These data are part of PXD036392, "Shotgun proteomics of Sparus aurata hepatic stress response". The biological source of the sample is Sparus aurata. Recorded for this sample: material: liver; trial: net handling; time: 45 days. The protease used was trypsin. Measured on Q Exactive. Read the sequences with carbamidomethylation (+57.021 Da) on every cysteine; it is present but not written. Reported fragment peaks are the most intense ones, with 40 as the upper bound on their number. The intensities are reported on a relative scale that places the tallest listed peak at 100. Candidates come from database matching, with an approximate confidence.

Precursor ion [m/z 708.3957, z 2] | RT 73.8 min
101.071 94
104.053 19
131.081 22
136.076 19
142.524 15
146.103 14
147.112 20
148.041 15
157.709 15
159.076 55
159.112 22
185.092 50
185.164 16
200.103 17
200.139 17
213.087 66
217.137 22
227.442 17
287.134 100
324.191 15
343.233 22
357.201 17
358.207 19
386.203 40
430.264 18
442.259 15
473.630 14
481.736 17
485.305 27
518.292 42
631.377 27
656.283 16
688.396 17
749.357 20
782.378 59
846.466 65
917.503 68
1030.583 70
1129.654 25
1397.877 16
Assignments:
ion	m/z
y1	147.112
y5	518.292
y6	631.377
y8	846.466
y9	917.503
y10	1030.583
y11	1129.654
b2	159.076
b3	287.134
b4	386.203
a2	131.081
a4	358.207
int(AQ)	200.103
imm(Q)	101.071
Peptide: SAQVLASQLGNSLK, probability 99%
Chemical formula: C60H106N18O21
Mass error: -0.8 ppm
Explained intensity: 53%
Bonds covered: 8 of 13
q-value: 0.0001
Taxon: Sparus aurata
Neutral mass: 1414.777 Da
Residues the ladder does not order: S1-A2, S7-Q8, G10-L13